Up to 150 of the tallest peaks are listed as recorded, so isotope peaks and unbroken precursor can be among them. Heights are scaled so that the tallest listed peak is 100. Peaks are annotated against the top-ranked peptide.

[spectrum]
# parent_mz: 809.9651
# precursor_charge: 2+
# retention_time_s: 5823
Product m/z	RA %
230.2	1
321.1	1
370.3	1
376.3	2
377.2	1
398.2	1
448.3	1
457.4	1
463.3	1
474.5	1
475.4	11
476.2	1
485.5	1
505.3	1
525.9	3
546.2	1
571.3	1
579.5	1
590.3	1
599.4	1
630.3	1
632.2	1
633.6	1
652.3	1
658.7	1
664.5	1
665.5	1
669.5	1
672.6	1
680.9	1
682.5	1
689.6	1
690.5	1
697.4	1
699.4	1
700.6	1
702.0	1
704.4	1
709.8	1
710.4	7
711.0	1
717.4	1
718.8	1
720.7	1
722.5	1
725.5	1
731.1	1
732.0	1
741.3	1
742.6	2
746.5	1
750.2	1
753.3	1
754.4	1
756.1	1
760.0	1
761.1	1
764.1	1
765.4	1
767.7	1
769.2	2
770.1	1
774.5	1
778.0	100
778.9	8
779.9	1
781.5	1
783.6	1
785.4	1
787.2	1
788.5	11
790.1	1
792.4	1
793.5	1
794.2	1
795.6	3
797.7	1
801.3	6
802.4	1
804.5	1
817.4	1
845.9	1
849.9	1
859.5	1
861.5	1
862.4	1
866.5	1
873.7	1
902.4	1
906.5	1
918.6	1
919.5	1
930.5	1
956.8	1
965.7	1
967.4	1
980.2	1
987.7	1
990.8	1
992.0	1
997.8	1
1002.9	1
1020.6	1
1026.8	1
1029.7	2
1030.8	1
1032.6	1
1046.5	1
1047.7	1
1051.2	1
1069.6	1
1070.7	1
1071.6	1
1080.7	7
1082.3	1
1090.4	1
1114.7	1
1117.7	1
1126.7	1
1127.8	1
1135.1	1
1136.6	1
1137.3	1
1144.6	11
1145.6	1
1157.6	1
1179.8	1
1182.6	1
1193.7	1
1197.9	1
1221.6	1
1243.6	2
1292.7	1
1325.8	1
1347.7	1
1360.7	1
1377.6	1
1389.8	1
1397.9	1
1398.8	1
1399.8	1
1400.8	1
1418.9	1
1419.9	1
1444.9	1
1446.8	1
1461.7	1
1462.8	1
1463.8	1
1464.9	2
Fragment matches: 376.3 is y1, 475.4 is y2, 1144.6 is b9, 1243.6 is b10, 377.2 is y1 isotope, 476.2 is y2 isotope, 1145.6 is b9 isotope
Candidate: [TMT6plex]-PASNM[Oxidation]AIVDVK[TMT6plex] 85%
Calculated mass: 1617.9166 Da
Explained intensity: 11%
Backbone bonds with an ion: 2 of 10
Protein's organism: Bos taurus
Precursor neutral mass: 1617.916 Da

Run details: organism=Mus musculus. Conditions of this sample: strain: NIH3T3; material: cell lysate; extract: biotinylated 20(S)-hydroxycholesterol probe pulldown; method: TMT6plex labelling, real-time search. Protein digestion was performed with trypsin. Fragmented using CID. Low-resolution MS/MS; allow 0.5 m/z on fragment masses.